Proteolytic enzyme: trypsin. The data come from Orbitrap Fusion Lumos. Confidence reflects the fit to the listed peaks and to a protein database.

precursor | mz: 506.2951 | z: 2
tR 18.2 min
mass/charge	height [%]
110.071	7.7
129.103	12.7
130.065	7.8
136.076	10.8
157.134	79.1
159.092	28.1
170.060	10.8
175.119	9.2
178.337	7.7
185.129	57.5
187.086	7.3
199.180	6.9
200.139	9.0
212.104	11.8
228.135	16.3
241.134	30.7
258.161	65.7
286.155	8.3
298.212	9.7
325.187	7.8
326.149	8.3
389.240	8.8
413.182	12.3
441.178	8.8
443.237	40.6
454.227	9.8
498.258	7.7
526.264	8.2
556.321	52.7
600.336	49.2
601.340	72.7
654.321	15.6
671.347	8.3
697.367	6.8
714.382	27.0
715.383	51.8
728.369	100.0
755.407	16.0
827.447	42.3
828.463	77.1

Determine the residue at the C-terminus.
Lysine, K.

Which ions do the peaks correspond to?
a2 at 157.134, b2 at 185.129, y5 at 600.336, y6 at 714.382, y1-H2O at 129.103, b3 at 298.212, y3 at 389.240, int NPN at 326.149, int LNP at 325.187

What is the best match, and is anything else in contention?
#1 ALLNPNLEK (0.98)

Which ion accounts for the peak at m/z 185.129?
m/z 185.129 is assigned as b2, that is, the first 2 residues (AL), charge 1+.